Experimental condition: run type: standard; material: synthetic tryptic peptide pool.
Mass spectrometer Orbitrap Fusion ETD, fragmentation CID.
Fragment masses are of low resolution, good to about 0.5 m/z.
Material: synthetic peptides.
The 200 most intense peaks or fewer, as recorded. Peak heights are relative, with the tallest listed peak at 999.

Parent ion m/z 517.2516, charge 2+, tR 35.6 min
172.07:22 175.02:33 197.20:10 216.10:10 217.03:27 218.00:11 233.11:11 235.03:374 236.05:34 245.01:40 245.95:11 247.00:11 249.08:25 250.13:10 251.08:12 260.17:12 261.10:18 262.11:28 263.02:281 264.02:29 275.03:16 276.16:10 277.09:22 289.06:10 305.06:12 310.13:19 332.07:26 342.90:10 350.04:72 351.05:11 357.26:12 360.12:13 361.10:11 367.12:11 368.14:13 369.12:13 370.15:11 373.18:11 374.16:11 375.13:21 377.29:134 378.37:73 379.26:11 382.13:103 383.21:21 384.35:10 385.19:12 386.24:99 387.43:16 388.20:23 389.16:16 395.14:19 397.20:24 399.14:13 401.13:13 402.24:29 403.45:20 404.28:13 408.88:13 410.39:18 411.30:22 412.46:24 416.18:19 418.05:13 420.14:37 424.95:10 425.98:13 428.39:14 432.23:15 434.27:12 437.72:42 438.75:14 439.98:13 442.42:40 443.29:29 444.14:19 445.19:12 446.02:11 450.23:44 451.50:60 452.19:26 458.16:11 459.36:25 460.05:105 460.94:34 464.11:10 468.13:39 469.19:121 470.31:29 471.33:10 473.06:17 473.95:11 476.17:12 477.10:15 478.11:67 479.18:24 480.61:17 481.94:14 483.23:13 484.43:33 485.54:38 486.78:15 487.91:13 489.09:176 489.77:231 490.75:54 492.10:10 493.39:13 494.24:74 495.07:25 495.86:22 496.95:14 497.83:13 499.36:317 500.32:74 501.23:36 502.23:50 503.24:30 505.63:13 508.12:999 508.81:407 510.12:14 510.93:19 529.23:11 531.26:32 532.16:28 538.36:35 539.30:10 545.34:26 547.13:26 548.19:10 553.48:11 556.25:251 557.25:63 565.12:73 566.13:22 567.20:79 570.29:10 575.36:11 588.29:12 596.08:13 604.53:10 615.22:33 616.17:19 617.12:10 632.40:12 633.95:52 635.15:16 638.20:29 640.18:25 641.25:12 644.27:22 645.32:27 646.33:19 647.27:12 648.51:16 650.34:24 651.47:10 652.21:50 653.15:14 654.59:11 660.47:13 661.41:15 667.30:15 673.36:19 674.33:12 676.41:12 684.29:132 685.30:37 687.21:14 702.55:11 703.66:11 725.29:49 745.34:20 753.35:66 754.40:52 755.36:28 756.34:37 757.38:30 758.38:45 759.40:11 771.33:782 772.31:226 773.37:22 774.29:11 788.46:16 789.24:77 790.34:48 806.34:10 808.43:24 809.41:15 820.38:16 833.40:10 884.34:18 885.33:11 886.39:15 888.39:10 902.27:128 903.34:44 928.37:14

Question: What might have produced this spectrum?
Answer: DFSQSSHLL (firm, 99%)

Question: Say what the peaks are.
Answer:
382.13  y3
469.19  y4
556.25  y5
684.29  y6
771.33  y7
263.02  b2
350.04  b3
478.11  b4
565.12  b5
652.21  b6
789.24  b7
902.27  b8
753.35  y7-H2O
377.29  y7-H2O++
332.07  b3-H2O
547.13  b5-H2O
235.03  a2
386.24  y7++ or b7-H2O++
460.05  b4-H2O or y8++
508.12  parent-H2O++
351.05  b3 iso1
383.21  y3 iso1
470.31  y4 iso1
479.18  b4 iso1
548.19  b5-H2O iso1
557.25  y5 iso1
566.13  b5 iso1
653.15  b6 iso1
685.30  y6 iso1
772.31  y7 iso1
790.34  b7 iso1
903.34  b8 iso1

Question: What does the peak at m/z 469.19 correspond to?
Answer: m/z 469.19 is assigned as y4, that is, the last 4 residues (SHLL), charge 1+.

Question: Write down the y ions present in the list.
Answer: y3, y4, y5, y6 and y7.